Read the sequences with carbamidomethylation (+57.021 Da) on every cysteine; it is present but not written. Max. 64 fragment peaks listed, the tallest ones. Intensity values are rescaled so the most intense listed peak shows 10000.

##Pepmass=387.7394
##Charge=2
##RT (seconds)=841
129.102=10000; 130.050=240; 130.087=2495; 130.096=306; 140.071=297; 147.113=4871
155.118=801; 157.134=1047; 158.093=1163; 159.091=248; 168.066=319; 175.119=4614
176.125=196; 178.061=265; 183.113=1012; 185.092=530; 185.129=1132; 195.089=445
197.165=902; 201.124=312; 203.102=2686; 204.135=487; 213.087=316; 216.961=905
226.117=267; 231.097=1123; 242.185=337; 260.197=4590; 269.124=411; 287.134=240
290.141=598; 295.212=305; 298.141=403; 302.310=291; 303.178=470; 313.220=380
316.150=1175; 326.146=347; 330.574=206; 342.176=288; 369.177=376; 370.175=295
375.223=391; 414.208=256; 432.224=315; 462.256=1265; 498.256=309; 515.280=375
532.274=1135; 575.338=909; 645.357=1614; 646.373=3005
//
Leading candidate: KAISDLK [99%]
Molecular formula: C34H63N9O11
Theoretical neutral mass: 773.4647 Da
Precursor mass error: -0.6 ppm
Backbone bonds with an ion: 6 of 6
Protein match: DnaJ homolog subfamily C member 3 (Dnajc3, Q91YW3)
Residues: 206-212
Protein's organism: Mus musculus
Explained peaks: 129.102: y1-H2O | 130.087: y1-NH3 | 147.113: y1 | 183.113: b2-NH3 | 242.185: y2-H2O | 260.197: y2 | 295.212: b3-H2O | 298.141: internal ISD-H2O | 313.220: b3 | 316.150: internal ISD | 375.223: y3 | 462.256: y4 | 498.256: b5-NH3 | 515.280: b5 | 575.338: y5 | 646.373: y6

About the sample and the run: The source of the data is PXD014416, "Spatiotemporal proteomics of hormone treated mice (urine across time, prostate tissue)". Material from Mus musculus was analysed. Sample details: material: prostate; treatment: untreated; time: 8 weeks. Proteolysis: trypsin. Setup: Q Exactive, HCD.